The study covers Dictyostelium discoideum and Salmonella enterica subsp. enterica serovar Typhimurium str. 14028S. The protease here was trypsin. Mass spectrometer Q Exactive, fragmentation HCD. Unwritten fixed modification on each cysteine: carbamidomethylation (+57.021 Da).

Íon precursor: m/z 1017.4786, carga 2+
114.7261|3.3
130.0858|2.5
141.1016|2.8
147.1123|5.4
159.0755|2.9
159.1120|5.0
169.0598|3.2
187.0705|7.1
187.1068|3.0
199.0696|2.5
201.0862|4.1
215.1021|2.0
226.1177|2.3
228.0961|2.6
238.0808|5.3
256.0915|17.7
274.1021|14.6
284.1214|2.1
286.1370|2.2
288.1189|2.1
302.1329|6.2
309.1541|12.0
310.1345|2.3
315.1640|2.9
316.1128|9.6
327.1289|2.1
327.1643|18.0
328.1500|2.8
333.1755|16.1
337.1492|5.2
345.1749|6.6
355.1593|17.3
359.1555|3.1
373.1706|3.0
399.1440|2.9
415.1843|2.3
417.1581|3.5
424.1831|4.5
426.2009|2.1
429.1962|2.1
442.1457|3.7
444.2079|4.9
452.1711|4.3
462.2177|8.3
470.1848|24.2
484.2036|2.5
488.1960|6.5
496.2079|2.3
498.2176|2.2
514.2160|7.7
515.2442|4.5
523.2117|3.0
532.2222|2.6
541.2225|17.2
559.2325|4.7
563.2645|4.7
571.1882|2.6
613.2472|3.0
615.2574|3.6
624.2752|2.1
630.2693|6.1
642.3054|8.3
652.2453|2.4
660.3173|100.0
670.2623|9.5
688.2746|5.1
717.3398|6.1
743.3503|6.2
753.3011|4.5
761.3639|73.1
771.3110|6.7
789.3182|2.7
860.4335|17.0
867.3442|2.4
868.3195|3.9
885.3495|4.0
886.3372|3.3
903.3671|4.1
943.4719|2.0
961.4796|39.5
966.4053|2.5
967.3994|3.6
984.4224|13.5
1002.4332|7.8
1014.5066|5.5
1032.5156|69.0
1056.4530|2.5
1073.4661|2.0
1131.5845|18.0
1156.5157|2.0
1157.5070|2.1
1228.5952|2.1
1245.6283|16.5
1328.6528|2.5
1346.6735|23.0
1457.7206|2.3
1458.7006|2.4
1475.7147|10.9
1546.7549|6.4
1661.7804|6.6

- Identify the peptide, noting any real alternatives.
  EGSVDAETNVATVTPTEGEK - almost certain

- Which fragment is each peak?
  660.3173	y6
761.3639	y7
1032.5156	y10
961.4796	y9
470.1848	b5-H2O
1346.6735	y13
1131.5845	y11
256.0915	b3-H2O
355.1593	b4-H2O
541.2225	b6-H2O
860.4335	y8
1245.6283	y12
333.1755	y3
274.1021	b3
984.4224	b10-H2O
1475.7147	y14
316.1128	DAE internal
670.2623	b7-H2O
642.3054	y6-H2O
462.2177	y4
1002.4332	b10
514.2160	PTEGE internal
187.0705	b2
771.3110	b8-H2O
345.1749	a4
1661.7804	y16
488.1960	b5
1546.7549	y15
743.3503	y7-H2O
302.1329	SVD internal
1014.5066	y10-H2O
147.1123	y1
688.2746	b7
159.1120	SV-CO internal
444.2079	y4-H2O
559.2325	b6
563.2645	y5
201.0862	AE internal
903.3671	b9
885.3495	b9-H2O
417.1581	DAET internal
886.3372	b9-NH3
169.0598	b2-H2O
359.1555	GSVD internal
187.1068	SV internal
373.1706	b4
315.1640	y3-H2O
159.0755	a2
328.1500	PTE internal
789.3182	b8
1328.6528	y13-H2O
130.0858	y1-NH3
1056.4530	b11-NH3
1458.7006	y14-NH3
286.1370	VDA internal
284.1214	SVD-H2O internal
429.1962	TPTE internal
1228.5952	y12-NH3
288.1189	TEG internal
215.1021	VD internal
1156.5157	b12-H2O
943.4719	y9-H2O
1073.4661	b11

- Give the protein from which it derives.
  Uncharacterized protein DDB_G0288133 (DDB_G0288133, Q54JD4, Dictyostelium discoideum), residues 130 to 149.